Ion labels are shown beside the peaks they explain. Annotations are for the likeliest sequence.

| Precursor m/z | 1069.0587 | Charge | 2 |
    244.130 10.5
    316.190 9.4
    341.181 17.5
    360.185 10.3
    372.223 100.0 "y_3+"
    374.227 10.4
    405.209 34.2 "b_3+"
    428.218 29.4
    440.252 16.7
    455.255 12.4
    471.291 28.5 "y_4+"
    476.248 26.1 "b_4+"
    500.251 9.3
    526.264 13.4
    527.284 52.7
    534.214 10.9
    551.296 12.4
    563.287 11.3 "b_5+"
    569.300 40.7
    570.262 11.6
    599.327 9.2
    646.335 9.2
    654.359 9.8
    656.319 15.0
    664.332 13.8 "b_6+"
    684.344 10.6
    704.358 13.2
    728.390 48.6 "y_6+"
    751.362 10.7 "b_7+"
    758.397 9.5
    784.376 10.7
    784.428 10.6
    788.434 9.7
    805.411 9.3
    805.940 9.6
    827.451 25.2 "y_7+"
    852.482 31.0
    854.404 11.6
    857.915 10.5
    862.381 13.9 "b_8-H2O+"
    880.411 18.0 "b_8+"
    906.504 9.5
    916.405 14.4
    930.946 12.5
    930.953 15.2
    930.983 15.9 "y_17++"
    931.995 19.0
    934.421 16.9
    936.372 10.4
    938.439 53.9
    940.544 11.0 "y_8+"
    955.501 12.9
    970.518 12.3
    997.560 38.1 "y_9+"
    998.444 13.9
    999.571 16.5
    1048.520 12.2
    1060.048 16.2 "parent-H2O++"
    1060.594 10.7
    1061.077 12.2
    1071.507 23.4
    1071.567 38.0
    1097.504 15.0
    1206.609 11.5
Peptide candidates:
1. IYQASTSELFGLVQEVPQK	0.99
Modified residues: none | Chemical formula: C97H153N23O31 | Monoisotopic mass: 2136.1103 Da | Share of listed intensity explained: 35% | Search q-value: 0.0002 | Measured neutral mass: 2136.103 Da | Order not shown by the fragments: I1-Y2, L9-F10, Q14-E15, P17-K19

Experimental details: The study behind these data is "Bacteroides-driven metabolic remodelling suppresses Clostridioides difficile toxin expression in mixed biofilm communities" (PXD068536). Taxonomy: Phocaeicola dorei CL02T00C15. Recorded for this sample: strain: CL02T00C15; medium: SAB+ broth. The proteins were cleaved with trypsin. Spectrometer: timsTOF Pro.